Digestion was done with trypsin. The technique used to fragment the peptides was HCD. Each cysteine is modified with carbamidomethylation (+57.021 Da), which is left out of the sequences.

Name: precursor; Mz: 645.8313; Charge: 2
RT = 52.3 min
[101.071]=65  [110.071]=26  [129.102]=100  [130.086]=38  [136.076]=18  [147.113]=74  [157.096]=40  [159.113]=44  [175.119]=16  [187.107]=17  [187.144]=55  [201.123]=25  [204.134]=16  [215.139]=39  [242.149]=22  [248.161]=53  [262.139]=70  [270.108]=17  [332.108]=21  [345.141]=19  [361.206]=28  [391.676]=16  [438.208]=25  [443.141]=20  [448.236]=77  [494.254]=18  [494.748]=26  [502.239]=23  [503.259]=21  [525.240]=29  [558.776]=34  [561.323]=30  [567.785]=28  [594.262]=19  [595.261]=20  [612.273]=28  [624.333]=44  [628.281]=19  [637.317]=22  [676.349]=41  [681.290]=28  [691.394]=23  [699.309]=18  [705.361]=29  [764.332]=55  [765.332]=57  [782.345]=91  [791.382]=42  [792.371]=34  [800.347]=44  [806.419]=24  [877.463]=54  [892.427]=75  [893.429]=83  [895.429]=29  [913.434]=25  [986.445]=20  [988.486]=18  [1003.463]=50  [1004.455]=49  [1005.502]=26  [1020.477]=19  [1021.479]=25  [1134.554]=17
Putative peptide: (+43.01)-LEQADKDTVTK
Probability: 90%
Next best: none found
PTMs: carbamylation on the N-terminus
Calculated monoisotopic mass: 1289.6463 Da
Bond coverage: 7 of 10
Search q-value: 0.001
Measured neutral mass: 1289.648 Da
Residues the ladder does not order: K6-V9
Peak identities: 129.102: a1, 147.113: y1, 101.071: imm. Q, 877.463: y8, 248.161: y2, 157.096: b1, 130.086: y1-NH3, 558.776: y10-H2O++, 567.785: y10++, 494.748: y9-NH3++, 1005.502: y9, 806.419: y7, 691.394: y6, 637.317: parent-NH3++, 503.259: y9++, 494.254: y9-H2O++, 988.486: y9-NH3, 1134.554: y10